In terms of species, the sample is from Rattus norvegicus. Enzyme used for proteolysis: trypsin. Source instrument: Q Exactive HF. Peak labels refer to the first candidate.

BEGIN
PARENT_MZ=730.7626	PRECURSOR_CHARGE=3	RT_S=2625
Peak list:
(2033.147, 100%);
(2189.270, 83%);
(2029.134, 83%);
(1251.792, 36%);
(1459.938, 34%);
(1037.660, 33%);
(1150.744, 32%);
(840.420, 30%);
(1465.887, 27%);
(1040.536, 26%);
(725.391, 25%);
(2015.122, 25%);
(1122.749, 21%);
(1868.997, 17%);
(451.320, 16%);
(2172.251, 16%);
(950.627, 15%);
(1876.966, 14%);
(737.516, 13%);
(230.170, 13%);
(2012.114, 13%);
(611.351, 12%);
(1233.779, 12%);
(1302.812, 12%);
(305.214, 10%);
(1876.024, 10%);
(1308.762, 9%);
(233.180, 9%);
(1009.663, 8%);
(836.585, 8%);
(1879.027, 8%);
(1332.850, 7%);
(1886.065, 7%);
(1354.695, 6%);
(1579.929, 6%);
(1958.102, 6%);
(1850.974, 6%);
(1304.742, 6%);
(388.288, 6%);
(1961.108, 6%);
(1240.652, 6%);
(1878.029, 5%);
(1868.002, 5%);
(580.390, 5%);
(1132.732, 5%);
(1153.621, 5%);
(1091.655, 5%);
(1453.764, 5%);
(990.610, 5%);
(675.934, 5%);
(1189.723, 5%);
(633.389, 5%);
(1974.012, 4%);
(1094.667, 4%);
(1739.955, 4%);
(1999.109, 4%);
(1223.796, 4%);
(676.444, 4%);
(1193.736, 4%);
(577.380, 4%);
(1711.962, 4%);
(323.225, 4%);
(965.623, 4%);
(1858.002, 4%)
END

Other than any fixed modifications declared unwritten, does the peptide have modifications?
Yep: a TMTpro tag on the N-terminus, a TMTpro tag on K1, carbamidomethylation on C10 and a TMTpro tag on K11.

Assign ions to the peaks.
intact tag at 305.214, y1 at 451.320, y2 at 611.351, b7(2+) at 675.934, y3 at 725.391, b1 at 737.516, b2 at 836.585, y4 at 840.420, b3 at 950.627, a4 at 1009.663, b4 at 1037.660, y6 at 1040.536, a5 at 1122.749, b5-18 at 1132.732, b5 at 1150.744, y7 at 1153.621, a6 at 1223.796, b6-18 at 1233.779, y8 at 1240.652, b6 at 1251.792, b7-18 at 1332.850, y9 at 1354.695, y10 at 1453.764, b8 at 1465.887, b9 at 1579.929, a10 at 1711.962, b10 at 1739.955

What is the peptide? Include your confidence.
1) (+304.21)-K(+304.21)VNSITVDNC(+57.02)K(+304.21) (confidence 99%)

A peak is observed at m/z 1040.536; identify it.
Peak m/z 1040.536 -> y6: the last 6 residues (TVDNCK), charge 1+.

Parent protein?
Adenylyl cyclase-associated protein 2 (Cap2, P52481), residues 369 to 379.

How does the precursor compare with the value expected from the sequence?
Error in ppm: 0.0 (calculated m/z 730.7626).

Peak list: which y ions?
y1, y2, y3, y4, y6, y7, y8, y9 and y10.